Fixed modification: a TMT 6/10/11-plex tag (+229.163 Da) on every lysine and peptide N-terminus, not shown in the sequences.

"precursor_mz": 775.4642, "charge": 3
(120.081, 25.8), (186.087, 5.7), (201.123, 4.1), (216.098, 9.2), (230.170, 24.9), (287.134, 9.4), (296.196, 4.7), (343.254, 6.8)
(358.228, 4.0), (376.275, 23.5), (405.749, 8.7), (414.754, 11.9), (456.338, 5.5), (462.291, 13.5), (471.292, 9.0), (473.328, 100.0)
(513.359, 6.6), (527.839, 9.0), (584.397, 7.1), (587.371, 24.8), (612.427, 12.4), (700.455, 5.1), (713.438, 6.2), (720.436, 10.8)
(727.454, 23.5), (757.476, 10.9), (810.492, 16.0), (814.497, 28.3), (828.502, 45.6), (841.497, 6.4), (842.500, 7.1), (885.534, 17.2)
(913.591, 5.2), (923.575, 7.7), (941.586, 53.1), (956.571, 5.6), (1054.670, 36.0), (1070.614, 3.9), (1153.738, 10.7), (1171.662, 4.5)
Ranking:
- LLGVDTLLVTNAAGGLNPK: 99%
Molecular formula: C99[13C]8H184N24[15N]2O30 | Calculated monoisotopic mass: 2323.3881 Da | Error: -7.4 ppm | Intensity explained: 80% | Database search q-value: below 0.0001 | Taxon: Equus caballus | Precursor neutral mass: 2323.371 Da | Residues the ladder does not order: none
Peak labels:
int NA	186.087
int VT	201.123
int TN	216.098
whole tag	230.170
int TNA	287.134
b1	343.254
y1	376.275
b2	456.338
y2	473.328
b3	513.359
y3	587.371
b4	612.427
y4	700.455
b5	727.454
y5	757.476
b6-H2O	810.492
y6	814.497
b6	828.502
y7	885.534
a7	913.591
b7-H2O	923.575
b7	941.586
y8	956.571
b8	1054.670
y9	1070.614
b9	1153.738
y10	1171.662

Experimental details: The sample comes from Equus caballus. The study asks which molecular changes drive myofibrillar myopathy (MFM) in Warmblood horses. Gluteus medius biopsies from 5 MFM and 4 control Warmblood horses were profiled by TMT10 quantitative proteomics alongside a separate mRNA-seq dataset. Recorded for this sample: strain: Warmblood; material: gluteus medius muscle; mixed groups: myofibrillar myopathy and control horses in one TMT10 set; extract: RIPA buffer protein extract, tryptic peptides. Proteolysis: trypsin. Data acquired on Q Exactive HF.